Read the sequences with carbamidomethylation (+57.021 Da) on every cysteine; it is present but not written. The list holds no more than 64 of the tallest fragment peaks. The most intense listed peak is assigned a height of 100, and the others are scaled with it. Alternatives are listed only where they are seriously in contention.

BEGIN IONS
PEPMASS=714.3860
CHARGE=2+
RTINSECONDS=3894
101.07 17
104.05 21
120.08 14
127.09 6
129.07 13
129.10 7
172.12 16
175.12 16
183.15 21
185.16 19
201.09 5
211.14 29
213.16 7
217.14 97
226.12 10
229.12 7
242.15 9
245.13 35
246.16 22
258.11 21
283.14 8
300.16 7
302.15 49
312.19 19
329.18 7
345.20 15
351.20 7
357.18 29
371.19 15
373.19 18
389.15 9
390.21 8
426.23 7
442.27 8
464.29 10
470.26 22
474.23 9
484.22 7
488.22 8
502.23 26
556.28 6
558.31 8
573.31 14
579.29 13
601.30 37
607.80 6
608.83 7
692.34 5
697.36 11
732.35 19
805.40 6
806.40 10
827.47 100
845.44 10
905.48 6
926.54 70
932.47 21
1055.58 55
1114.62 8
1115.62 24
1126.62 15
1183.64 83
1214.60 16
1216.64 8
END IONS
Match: MLGAEVIPVQSGAR (firm, 99%)
Modifications: none
Calculated mass: 1426.7602 Da
Mass error: -2.0 ppm
Bond coverage: 8 of 13
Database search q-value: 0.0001
Protein: Tryptophan synthase beta chain (trpB, A0ABX6EHD1)
Protein positions: 169-182
Order not shown by the fragments: M1-L2, I7-Q10, S11-G12
Interpreted peaks:
mz,ion
101.07,imm. Q
104.05,imm. M
129.07,int GA
175.12,y1
183.15,int IP-CO
185.16,int VI-CO
201.09,int AE
211.14,int IP
213.16,int VI
217.14,a2
229.12,int EV
242.15,int LGA
245.13,b2
246.16,y2
258.11,int GAE
300.16,int AEV
302.15,b3
345.20,a4
357.18,int GAEV
371.19,int LGAE
373.19,b4
390.21,y4
484.22,b5-H2O
502.23,b5
573.31,a6
601.30,b6
697.36,y7-NH3
827.47,y8
926.54,y9
1055.58,y10
1126.62,y11
1183.64,y12

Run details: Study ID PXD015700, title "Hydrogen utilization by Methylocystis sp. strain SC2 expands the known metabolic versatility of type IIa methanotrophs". This one is from Methylocystis hydrogenophila. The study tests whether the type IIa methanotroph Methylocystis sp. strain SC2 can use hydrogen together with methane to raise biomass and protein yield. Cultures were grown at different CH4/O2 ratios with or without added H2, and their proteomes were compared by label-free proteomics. Digestion was done with trypsin. MS used: Q Exactive.